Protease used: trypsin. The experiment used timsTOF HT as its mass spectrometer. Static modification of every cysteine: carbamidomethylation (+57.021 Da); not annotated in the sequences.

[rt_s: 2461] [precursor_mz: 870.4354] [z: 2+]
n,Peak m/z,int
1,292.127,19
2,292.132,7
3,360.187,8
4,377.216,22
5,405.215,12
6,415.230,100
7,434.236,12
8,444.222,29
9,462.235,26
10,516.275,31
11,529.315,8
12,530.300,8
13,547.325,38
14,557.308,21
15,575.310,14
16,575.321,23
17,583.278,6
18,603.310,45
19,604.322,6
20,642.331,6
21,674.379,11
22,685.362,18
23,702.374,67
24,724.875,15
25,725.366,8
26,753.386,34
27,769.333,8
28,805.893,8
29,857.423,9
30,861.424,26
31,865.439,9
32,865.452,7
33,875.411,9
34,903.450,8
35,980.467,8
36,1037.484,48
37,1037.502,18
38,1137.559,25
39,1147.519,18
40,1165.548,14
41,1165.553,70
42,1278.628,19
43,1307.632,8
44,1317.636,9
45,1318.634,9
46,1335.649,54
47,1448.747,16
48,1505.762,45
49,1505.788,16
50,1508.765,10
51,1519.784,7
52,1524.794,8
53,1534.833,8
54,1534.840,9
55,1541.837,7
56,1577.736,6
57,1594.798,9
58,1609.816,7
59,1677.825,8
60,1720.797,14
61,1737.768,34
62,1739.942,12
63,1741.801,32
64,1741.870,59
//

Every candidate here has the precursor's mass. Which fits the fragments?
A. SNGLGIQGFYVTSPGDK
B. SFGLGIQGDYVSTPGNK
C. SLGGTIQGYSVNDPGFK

Answer: B

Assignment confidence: 99%
Fragment ions: y4 (415.23), y5 (516.28), y6 (603.31), y7 (702.37), y8 (865.44), y9 (980.47), y10 (1037.48), y11 (1165.55), y11(2+) (583.28), y12 (1278.63), y13 (1335.65), y14 (1448.75), y14(2+) (724.88), y15 (1505.76), y15(2+) (753.39), b3 (292.13), b4 (405.22), b5 (462.24), b6 (575.32), b9 (875.41), b11 (1137.56), y11-H2O (1147.52), y13-H2O (1317.64), y13-NH3 (1318.63), b5-H2O (444.22), b6-H2O (557.31), b7-H2O (685.36), b9-H2O (857.42), b13-H2O (1307.63), a4 (377.22), a5 (434.24), a6 (547.33), parent-H2O(2+) (861.42)